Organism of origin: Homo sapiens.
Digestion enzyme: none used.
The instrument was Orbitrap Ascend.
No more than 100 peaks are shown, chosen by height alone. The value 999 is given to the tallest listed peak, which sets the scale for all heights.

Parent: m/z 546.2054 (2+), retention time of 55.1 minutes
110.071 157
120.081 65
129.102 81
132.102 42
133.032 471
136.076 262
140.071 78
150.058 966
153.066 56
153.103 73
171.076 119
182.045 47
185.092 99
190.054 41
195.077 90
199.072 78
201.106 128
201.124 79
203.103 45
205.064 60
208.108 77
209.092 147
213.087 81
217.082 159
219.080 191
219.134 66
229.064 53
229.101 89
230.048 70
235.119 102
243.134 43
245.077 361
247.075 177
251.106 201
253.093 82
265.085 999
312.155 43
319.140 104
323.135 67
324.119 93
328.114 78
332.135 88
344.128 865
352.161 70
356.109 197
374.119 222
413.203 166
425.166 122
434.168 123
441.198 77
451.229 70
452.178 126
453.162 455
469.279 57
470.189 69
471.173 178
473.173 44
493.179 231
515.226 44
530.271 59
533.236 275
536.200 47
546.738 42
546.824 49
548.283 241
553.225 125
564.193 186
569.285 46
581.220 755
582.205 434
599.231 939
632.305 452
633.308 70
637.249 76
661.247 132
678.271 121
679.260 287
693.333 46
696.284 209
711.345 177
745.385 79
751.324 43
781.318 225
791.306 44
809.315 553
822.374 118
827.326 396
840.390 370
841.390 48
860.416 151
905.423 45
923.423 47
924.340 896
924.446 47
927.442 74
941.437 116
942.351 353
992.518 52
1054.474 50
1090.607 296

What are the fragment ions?
150.058 y1, 265.085 y2, 493.179 y4, 470.189 b4, 599.231 b5, 696.284 b6, 827.326 b7, 942.351 b8, 247.075 y2-H2O, 208.108 b2-H2O, 209.092 b2-NH3, 323.135 b3-H2O, 324.119 b3-NH3, 452.178 b4-H2O, 453.162 b4-NH3, 581.220 b5-H2O, 582.205 b5-NH3, 678.271 b6-H2O, 679.260 b6-NH3, 809.315 b7-H2O, 924.340 b8-H2O, 185.092 int PD-CO, 201.106 int PM-CO, 213.087 int PD, 217.082 int DE-CO, 229.101 int PM, 245.077 int DE, 344.128 int PMD, 356.109 int DEE-H2O, 374.119 int DEE, 471.173 int PDEE, 473.173 int EPMD

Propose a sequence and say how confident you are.
QPDEEPMDM (confidence 99%)

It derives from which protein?
Protein O-GlcNAcase (OGA, O60502), residues 459 to 467.

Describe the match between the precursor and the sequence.
Error in ppm: +1.4 (calculated m/z 546.2046).

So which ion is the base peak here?
The ion at m/z 265.085 is y2, corresponding to the last 2 residues (DM), charge 1+.

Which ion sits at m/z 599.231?
The identity of the m/z 599.231 peak is b5: the first 5 residues (QPDEE), charge 1+.